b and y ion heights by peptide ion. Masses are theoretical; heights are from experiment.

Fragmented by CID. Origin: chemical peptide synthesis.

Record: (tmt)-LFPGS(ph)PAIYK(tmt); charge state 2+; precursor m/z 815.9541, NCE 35
343.254;53 [b1+] | 376.276;75 [y1+] | 490.323;100 [b2+] | 522.770;1 [y7++] | 539.339;42 [y2+] |
571.296;18 [y8++] | 587.375;6 [b3+] | 644.397;9 [b4+] | 652.423;20 [y3+] | 723.460;9 [y4+] |
820.513;41 [y5+] | 908.448;2 [b6+] | 979.485;7 [b7+] | 987.511;2 [y6+] | 1044.533;20 [y7+] |
1092.569;15 [b8+] | 1141.586;42 [y8+] | 1255.633;9 [b9+] | 1288.654;9 [y9+]

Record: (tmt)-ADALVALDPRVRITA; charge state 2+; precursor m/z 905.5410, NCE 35
301.207;1 [b1+] | 406.759;3 [y7++] | 416.234;5 [b2+] | 487.271;2 [b3+] | 559.356;2 [y5+] |
600.355;7 [b4+] | 605.867;2 [y11++] | 626.367;1 [b10++] | 662.409;2 [y12++] | 675.901;2 [b11++] |
697.928;7 [y13++] | 699.424;9 [b5+] | 715.457;1 [y6+] | 753.951;4 [b12++] | 755.441;5 [y14++] |
770.461;11 [b6+] | 810.493;3 [b13++] | 812.510;100 [y7+] | 861.017;25 [b14++] | 883.545;21 [b7+] |
927.537;2 [y8+] | 998.572;84 [b8+] | 1111.658;1 [y10+] | 1394.848;2 [y13+]

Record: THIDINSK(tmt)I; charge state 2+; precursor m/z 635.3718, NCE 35
239.114;37 [b2+] | 352.198;34 [b3+] | 459.777;8 [y6++] | 467.225;24 [b4+] | 489.360;13 [y2+] |
516.319;5 [y7++] | 569.825;100 [b8++] | 576.392;24 [y3+] | 580.309;37 [b5+] | 584.848;18 [y8++] |
690.435;58 [y4+] | 694.352;11 [b6+] | 781.384;8 [b7+] | 803.519;21 [y5+] | 918.546;74 [y6+] |
1031.630;71 [y7+]

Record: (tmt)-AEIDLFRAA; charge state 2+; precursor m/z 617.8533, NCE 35
301.207;5 [b1+] | 317.193;2 [y3+] | 430.250;15 [b2+] | 464.262;3 [y4+] | 537.811;46 [b7++] |
543.334;6 [b3+] | 573.329;9 [b8++] | 577.346;96 [y5+] | 658.361;100 [b4+] | 692.373;4 [y6+] |
771.445;20 [b5+] | 805.457;11 [y7+] | 918.513;8 [b6+] | 934.499;7 [y8+]

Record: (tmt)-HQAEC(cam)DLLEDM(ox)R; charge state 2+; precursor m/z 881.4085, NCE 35
322.154;28 [y2+] | 367.229;11 [b1+] | 437.181;6 [y3+] | 485.716;6 [b6++] | 495.288;11 [b2+] |
566.325;11 [b3+] | 663.321;6 [b9++] | 679.308;11 [y5+] | 695.367;56 [b4+] | 792.392;56 [y6+] |
855.398;11 [b5+] | 970.425;83 [b6+] | 1067.450;11 [y8+] | 1083.509;11 [b7+] | 1196.593;22 [b8+] |
1267.529;11 [y10+] | 1325.636;22 [b9+] | 1395.588;6 [y11+] | 1440.663;100 [b10+] | 1587.698;11 [b11+]

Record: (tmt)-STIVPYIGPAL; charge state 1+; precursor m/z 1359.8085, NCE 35
470.297;3 [y5+] | 531.334;2 [b3+] | 630.402;75 [b4+] | 727.455;3 [b5+] | 730.413;31 [y7+] |
890.518;43 [b6+] | 942.566;2 [y9+] | 1003.603;100 [b7+] | 1060.624;47 [b8+] | 1157.677;3 [b9+] |
1228.714;51 [b10+]

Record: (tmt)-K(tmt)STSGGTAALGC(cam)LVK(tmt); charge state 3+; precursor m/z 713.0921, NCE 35
294.218;1 [b1++] | 374.733;3 [y4++] | 376.276;35 [y1+] | 431.774;3 [b4++] | 459.786;3 [y6++] |
475.344;29 [y2+] | 488.795;7 [b6++] | 495.304;3 [y7++] | 530.823;1 [y8++] | 539.319;13 [b7++] |
574.837;40 [b8++] | 581.347;2 [y9++] | 587.428;5 [b1+] | 588.428;19 [y3+] | 609.858;11 [y10++] |
610.356;100 [b9++] | 638.368;4 [y11++] | 666.898;84 [b10++] | 674.460;12 [b2+] | 681.884;10 [y12++] |
695.409;54 [b11++] | 732.408;3 [y13++] | 748.459;22 [y4+] | 775.508;40 [b3+] | 805.480;54 [y5+] |
831.966;39 [b13++] | 862.540;5 [b4+] | 881.500;38 [b14++] | 918.564;17 [y6+] | 919.561;10 [b5+] |
976.583;3 [b6+] | 989.602;23 [y7+] | 1060.639;3 [y8+] | 1077.630;2 [b7+] | 1148.668;3 [b8+] |
1161.686;2 [y9+] | 1219.705;3 [b9+] | 1275.729;1 [y11+] | 1332.789;1 [b10+] | 1389.810;2 [b11+]

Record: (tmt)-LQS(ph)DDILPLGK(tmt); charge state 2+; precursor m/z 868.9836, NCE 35
343.254;15 [b1+] | 376.276;41 [y1+] | 378.763;5 [y5++] | 433.297;28 [y2+] | 435.305;2 [y6++] |
471.313;8 [b2+] | 492.818;5 [y7++] | 546.381;17 [y3+] | 633.831;4 [y9++] | 638.311;13 [b3+] |
643.434;100 [y4+] | 697.860;11 [y10++] | 753.338;30 [b4+] | 756.518;58 [y5+] | 869.602;3 [y6+] |
981.449;20 [b6+] | 984.629;33 [y7+] | 1094.533;38 [b7+] | 1099.656;18 [y8+] | 1191.586;8 [b8+] |
1266.654;4 [y9+] | 1304.670;9 [b9+] | 1361.692;7 [b10+] | 1394.713;5 [y10+]

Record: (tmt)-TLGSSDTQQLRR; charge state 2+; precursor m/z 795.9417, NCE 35
331.220;19 [y2+] | 401.238;4 [y6++] | 444.304;27 [y3+] | 501.323;17 [b3+] | 502.268;7 [y8++] |
545.784;6 [y9++] | 572.363;3 [y4+] | 574.293;7 [y10++] | 588.355;16 [b4+] | 630.835;13 [y11++] |
675.387;19 [b5+] | 708.886;91 [b11++] | 790.414;34 [b6+] | 801.469;33 [y6+] | 891.462;7 [b7+] |
916.496;6 [y7+] | 1003.528;2 [y8+] | 1019.521;12 [b8+] | 1090.560;2 [y9+] | 1147.581;11 [y10+] |
1260.663;18 [y11+] | 1416.764;100 [b11+]

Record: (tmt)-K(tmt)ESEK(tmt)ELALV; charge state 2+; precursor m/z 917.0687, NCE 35
559.337;2 [y8++] | 587.428;8 [b1+] | 645.405;10 [b5++] | 709.927;63 [b6++] | 716.471;8 [b2+] |
766.469;54 [b7++] | 801.987;100 [b8++] | 803.503;6 [b3+] | 858.529;63 [b9++] | 901.592;6 [y6+] |
932.545;8 [b4+] | 1030.635;2 [y7+] | 1117.667;7 [y8+] | 1246.709;4 [y9+]

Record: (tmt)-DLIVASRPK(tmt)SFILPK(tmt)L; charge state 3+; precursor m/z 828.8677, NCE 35
345.197;45 [b1+] | 458.281;36 [b2+] | 489.360;6 [y2+] | 492.806;9 [b7++] | 523.844;2 [y7++] |
541.332;4 [b8++] | 571.365;40 [b3+] | 586.413;79 [y3+] | 670.434;28 [b4+] | 699.497;32 [y4+] |
702.473;6 [y8++] | 719.961;13 [b9++] | 741.471;26 [b5+] | 751.000;53 [y9++] | 763.477;79 [b10++] |
812.581;19 [y5+] | 837.011;21 [b11++] | 872.566;26 [y11++] | 893.553;55 [b12++] | 908.085;28 [y12++] |
950.095;55 [b13++] | 957.619;100 [y13++] | 959.649;11 [y6+] | 984.604;17 [b7+] | 998.622;6 [b14++] |
1014.161;38 [y14++] | 1046.681;9 [y7+] | 1070.703;81 [y15++] | 1500.992;19 [y9+] | 1744.125;4 [y11+] |
1786.099;2 [b12+] | 1899.183;11 [b13+]

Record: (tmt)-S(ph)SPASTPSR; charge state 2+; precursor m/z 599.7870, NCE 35
175.119;4 [y1+] | 230.629;11 [y4++] | 358.190;4 [y7++] | 359.204;23 [y3+] | 397.169;20 [b1+] |
401.706;1 [y8++] | 460.251;12 [y4+] | 484.201;10 [b2+] | 547.283;12 [y5+] | 581.253;100 [b3+] |
618.321;6 [y6+] | 652.290;9 [b4+] | 715.373;39 [y7+] | 739.323;3 [b5+] | 802.405;46 [y8+] |
840.370;2 [b6+] | 1024.455;5 [b8+]